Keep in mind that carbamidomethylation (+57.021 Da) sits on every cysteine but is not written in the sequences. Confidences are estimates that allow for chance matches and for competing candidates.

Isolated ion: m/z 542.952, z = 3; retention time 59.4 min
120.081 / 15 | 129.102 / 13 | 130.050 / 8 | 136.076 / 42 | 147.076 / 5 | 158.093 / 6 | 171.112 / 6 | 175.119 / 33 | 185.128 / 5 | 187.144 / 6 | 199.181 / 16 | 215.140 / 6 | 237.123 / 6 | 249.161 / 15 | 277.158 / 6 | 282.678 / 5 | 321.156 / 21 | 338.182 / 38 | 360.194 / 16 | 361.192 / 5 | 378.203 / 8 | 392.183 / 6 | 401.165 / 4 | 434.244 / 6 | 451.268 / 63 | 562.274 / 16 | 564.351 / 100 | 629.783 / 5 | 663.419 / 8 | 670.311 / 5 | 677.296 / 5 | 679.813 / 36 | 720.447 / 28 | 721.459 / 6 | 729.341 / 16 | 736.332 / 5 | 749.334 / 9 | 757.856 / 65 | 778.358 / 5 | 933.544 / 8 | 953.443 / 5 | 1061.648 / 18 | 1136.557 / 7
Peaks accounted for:
Imm-Y	136.076
y1-NH3	158.093
y1	175.119
a2	187.144
b2	215.140
y4^2	282.678
y2-NH3	321.156
y2	338.182
b3-H2O	360.194
b3	378.203
int. YID	392.183
int. IDGD	401.165
y3-NH3	434.244
y3	451.268
y4	564.351
y5	663.419
y6	720.447
b7	778.358
y10	1136.557
What it could be: {"ITYIDGDEGVLLYR": "99%"}
Formula: C74H115N17O24
Calculated mass: 1625.8301 Da
Share of listed intensity explained: 58%
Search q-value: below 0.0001
Source protein: Citrate synthase (gltA, Q57CZ1)
Protein's organism: Brucella abortus
Precursor neutral mass: 1625.834 Da

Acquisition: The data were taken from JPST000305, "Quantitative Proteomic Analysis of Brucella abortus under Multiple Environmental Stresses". The sample derives from Brucella abortus. Recorded for this sample: strain: 104-M; material: cells. Peptides were generated by digestion with trypsin. Measurements were performed with Q Exactive as the instrument.